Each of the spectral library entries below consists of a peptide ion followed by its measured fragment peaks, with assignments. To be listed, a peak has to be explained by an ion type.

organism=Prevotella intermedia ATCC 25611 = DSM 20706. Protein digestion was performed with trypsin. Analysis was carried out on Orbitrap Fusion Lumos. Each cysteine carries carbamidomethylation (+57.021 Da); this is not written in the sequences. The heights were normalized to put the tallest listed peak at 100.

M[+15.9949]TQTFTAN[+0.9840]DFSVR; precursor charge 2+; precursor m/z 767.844
101.071 11 immonium Q
175.118 22 y1
221.095 26 a2
249.090 49 b2
377.149 26 b3
460.185 17 b4-H2O
508.287 61 y4
623.316 69 y5
738.342 54 y6
809.376 76 y7
910.426 100 y8
1057.495 78 y9
1158.542 96 y10
1268.579 20 y11-H2O
1286.605 19 y11
Reliability: confident